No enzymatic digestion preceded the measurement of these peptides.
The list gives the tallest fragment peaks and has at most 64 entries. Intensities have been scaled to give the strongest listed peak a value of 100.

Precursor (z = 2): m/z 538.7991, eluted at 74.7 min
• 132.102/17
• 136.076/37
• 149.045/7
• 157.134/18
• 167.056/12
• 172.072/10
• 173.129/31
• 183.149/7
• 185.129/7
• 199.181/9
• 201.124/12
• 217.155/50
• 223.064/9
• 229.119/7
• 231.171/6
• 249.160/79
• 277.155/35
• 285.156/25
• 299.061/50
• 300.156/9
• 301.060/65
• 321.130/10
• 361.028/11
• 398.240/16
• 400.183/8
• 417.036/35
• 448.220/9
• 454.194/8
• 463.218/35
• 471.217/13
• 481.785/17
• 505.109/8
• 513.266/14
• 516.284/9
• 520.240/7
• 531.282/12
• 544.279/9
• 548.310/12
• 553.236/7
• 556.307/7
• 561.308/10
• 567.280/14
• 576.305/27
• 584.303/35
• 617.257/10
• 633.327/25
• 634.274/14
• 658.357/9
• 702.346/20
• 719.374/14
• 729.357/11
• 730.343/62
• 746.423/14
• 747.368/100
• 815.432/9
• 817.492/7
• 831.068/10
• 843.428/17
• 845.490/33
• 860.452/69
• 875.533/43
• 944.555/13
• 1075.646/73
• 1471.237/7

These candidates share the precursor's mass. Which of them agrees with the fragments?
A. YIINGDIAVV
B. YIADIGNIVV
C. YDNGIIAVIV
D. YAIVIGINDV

B: YIADIGNIVV.

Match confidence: 99%
Explained peaks: 136.076 -> imm. Y; 217.155 -> y_2; 249.160 -> a_2; 277.155 -> b_2; 285.156 -> internal-IGN; 300.156 -> internal-IAD; 398.240 -> internal-IGNI; 400.183 -> internal-DIGN; 463.218 -> b_4; 548.310 -> a_5; 576.305 -> b_5; 633.327 -> b_6; 719.374 -> a_7; 729.357 -> b_7-H2O; 730.343 -> b_7-NH3; 747.368 -> b_7; 843.428 -> b_8-NH3; 860.452 -> b_8